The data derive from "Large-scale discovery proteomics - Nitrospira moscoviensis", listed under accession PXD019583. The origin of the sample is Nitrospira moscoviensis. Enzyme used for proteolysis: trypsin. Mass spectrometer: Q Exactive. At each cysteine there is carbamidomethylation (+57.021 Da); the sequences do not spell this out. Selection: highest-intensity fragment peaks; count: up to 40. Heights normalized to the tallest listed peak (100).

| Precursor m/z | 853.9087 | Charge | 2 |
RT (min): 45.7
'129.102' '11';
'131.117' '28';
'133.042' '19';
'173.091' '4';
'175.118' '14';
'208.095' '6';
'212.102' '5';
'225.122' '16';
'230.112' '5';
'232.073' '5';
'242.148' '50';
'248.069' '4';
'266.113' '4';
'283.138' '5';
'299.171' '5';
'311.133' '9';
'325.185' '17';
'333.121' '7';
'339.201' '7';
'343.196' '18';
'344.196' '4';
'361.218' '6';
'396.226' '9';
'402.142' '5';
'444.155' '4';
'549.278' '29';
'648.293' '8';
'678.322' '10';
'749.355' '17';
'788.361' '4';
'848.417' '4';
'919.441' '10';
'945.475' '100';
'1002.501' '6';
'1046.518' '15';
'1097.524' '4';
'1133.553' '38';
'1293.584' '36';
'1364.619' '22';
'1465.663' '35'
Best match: LQTACSTPVAEGMSVR - secure, 99%
Molecular formula: C69H119N21O25S2; Explained intensity: 81%; Cleavages seen: 12 of 15; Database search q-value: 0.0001; Taxon: Nitrospira moscoviensis; Observed mass: 1705.803 Da
Matched peaks: y9 (945.475), b2 (242.148), y11 (1133.553), y12 (1293.584), y14 (1465.663), y5 (549.278), y13 (1364.619), imm(C(cam)) (133.042), b3 (343.196), y7 (749.355), b3-H2O (325.185), b2-NH3 (225.122), y10 (1046.518), y1 (175.118), y6 (678.322), b4-H2O (396.226), internal TAC (333.121), y3 (361.218), internal QT-H2O (212.102), internal QT (230.112), internal AC (232.073), y15-H2O++ (788.361), internal CS (248.069), internal TA (173.091), y8 (848.417)